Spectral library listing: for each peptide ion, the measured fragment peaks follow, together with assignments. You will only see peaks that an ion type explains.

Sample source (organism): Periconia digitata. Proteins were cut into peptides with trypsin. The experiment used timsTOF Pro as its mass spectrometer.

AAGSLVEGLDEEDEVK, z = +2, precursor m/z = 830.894
1) '382.205' '4' b5-H2O
2) '400.220' '5' b5
3) '471.286' '4' a6
4) '481.272' '5' b6-H2O
5) '499.279' '6' b6
6) '610.313' '2' b7-H2O
7) '619.289' '2' y5
8) '628.327' '9' b7
9) '685.348' '3' b8
10) '731.337' '1' y13²⁺
11) '798.430' '2' b9
12) '821.892' '3' precursor-H2O²⁺
13) '863.356' '10' y7
14) '976.431' '2' y8
15) '1033.465' '32' y9
16) '1144.492' '1' y10-H2O
17) '1145.492' '1' y10-NH3
18) '1162.502' '29' y10
19) '1261.569' '19' y11
20) '1374.648' '4' y12
21) '1589.746' '3' y15
22) '1660.778' '100' precursor
How sure: 0.99

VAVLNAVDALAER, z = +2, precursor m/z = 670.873
1) '398.241' '9' internal AVLN
2) '550.335' '2' b6-H2O
3) '577.305' '3' y11-NH3²⁺
4) '667.414' '4' b7
5) '674.341' '34' y6
6) '764.428' '3' b8-H2O
7) '773.412' '49' y7
8) '844.454' '49' y8
9) '941.461' '2' y9-NH3
10) '949.533' '2' b10-NH3
11) '958.493' '100' y9
12) '1054.554' '3' y10-NH3
13) '1071.571' '29' y10
14) '1170.657' '12' y11
15) '1340.754' '11' precursor
How sure: 0.99

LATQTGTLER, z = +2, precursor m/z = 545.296
1) '396.217' '8' b4-H2O
2) '402.713' '4' y7²⁺
3) '444.720' '3' y8-NH3²⁺
4) '518.284' '11' y4
5) '575.310' '45' y5
6) '659.333' '2' y6-NH3
7) '676.357' '100' y6
8) '786.409' '5' y7-H2O
9) '787.388' '25' y7-NH3
10) '804.415' '48' y7
11) '887.460' '28' y8-H2O
12) '905.462' '77' y8
13) '958.489' '16' y9-H2O
14) '959.471' '7' y9-NH3
15) '976.501' '40' y9
How sure: 0.99

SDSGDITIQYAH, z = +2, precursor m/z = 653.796
1) '373.167' '4' internal SGDI
2) '390.173' '13' y3
3) '444.134' '15' b5-H2O
4) '462.138' '15' b5
5) '501.203' '9' y4-NH3
6) '518.230' '16' y4
7) '547.235' '18' a6
8) '552.758' '3' y10²⁺
9) '557.211' '4' b6-H2O
10) '575.222' '12' b6
11) '631.316' '26' y5
12) '658.266' '7' b7-H2O
13) '676.273' '8' b7
14) '714.349' '8' y6-H2O
15) '732.360' '100' y6
16) '771.356' '10' b8-H2O
17) '827.435' '5' y7-H2O
18) '845.445' '41' y7
19) '960.479' '19' y8
20) '1017.495' '32' y9
21) '1104.525' '14' y10
22) '1105.528' '16' y10 iso1
How sure: 0.99